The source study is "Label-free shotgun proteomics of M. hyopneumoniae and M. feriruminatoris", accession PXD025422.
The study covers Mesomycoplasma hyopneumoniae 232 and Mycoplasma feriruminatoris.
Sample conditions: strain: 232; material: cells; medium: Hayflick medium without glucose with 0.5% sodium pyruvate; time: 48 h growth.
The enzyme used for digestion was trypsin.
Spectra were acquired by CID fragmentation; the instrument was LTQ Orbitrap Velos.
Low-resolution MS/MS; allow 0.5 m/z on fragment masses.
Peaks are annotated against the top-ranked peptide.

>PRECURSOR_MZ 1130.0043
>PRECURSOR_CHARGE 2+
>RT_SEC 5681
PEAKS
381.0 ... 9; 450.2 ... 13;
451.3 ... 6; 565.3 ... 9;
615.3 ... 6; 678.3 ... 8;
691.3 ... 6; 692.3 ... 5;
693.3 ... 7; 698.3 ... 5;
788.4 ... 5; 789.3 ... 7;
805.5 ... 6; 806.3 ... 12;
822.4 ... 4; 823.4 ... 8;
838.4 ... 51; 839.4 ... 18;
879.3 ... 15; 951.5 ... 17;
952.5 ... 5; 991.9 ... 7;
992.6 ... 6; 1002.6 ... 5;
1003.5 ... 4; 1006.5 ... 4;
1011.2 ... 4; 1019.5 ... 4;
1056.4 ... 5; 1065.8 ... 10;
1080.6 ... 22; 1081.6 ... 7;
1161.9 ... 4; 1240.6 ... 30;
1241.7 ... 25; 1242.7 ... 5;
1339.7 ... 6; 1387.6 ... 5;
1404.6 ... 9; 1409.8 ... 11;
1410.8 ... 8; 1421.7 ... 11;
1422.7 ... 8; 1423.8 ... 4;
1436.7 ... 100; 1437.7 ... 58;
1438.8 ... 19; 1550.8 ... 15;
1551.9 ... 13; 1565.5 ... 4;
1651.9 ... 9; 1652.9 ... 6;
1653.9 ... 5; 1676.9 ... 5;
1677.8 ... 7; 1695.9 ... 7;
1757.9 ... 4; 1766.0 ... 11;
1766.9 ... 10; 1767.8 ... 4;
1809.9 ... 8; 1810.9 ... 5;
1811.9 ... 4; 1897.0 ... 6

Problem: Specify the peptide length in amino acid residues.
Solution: The peptide has 18 residues.

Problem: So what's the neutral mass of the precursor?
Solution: Multiplying (m/z − 1.00728) by 2 gives a neutral mass of 2257.994 Da.

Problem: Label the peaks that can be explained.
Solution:
| m/z | ion |
|---|---|
| 1436.7 | y11+ |
| 1437.7 | y11+ 13C |
| 838.4 | y6+ |
| 1240.6 | y9+ |
| 1241.7 | y9+ 13C |
| 1080.6 | y8+ |
| 839.4 | y6+ 13C |
| 951.5 | y7+ |
| 1550.8 | y12+ |
| 1551.9 | y12+ 13C |
| 450.2 | y3+ |
| 806.3 | b7-NH3+ |
| 1421.7 | b12+ |
| 1766.0 | y14+ |
| 1766.9 | y14+ 13C |
| 1651.9 | y13+ |
| 565.3 | y4+ |
| 381.0 | b3+ |
| 1404.6 | b12-NH3+ |
| 678.3 | y5+ |
| 823.4 | b7+ |
| 1422.7 | b12+ 13C |
| 1809.9 | b15+ |
| 1081.6 | y8+ 13C |
| 1677.8 | b14-NH3+ |
| 805.5 | b7-H2O+ |
| 691.3 | b6-H2O+ |
| 1652.9 | y13+ 13C |
| 1339.7 | y10+ |
| 1002.6 | b9-NH3+ |
| 1676.9 | b14-H2O+ |
| 1810.9 | b15+ 13C |
| 952.5 | y7+ 13C |
| 1019.5 | b9+ |

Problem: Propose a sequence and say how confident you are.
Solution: C(+57.02)GYLNTNPVC(+57.02)EIC(+57.02)LDFQR
Certainty: confident

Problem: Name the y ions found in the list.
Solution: y3, y4, y5, y6, y7, y8, y9, y10, y11, y12, y13 and y14.

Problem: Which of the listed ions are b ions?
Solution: b3, b7, b9, b12 and b15.

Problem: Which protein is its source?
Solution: Recombination protein RecR (recR, Q601T0, Mesomycoplasma hyopneumoniae), residues 59 to 76.